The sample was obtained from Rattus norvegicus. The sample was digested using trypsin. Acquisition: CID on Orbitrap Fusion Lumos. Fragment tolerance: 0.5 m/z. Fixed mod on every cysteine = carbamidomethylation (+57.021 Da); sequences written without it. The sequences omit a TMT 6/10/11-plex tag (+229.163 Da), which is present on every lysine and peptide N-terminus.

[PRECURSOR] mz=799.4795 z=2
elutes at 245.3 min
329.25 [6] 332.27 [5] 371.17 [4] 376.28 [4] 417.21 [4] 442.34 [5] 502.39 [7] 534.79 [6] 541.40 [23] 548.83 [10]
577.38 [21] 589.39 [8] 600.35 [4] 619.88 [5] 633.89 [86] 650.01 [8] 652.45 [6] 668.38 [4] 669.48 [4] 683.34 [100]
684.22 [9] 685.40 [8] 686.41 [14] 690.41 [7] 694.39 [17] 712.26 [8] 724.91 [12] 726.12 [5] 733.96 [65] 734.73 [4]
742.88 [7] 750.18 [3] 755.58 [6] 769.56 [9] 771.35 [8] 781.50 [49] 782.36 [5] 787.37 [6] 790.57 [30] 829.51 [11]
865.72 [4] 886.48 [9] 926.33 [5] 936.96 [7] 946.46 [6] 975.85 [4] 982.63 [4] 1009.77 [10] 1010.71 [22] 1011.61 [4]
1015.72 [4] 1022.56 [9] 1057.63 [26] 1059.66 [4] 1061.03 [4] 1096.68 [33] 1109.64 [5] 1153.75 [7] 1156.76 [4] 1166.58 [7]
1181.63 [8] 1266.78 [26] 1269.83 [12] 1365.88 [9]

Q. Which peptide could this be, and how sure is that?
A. VLVCGAGPIGIVTL
Chance of being right: 99%
Lower-ranked matches: nothing close

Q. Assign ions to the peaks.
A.
m/z 683.34: b4-H2O
m/z 1096.68: b9
m/z 790.57: precursor-H2O++
m/z 1057.63: y11
m/z 1266.78: b11
m/z 541.40: b3
m/z 694.39: y7-H2O
m/z 1269.83: y13
m/z 829.51: b6
m/z 769.56: y8
m/z 1365.88: b12
m/z 684.22: b4-H2O isotope
m/z 886.48: b7
m/z 502.39: y5
m/z 1153.75: b10
m/z 329.25: b1
m/z 442.34: b2
m/z 332.27: y3
m/z 1156.76: y12

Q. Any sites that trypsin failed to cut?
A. None present.

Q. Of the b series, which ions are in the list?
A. b1, b2, b3, b6, b7, b9, b10, b11 and b12.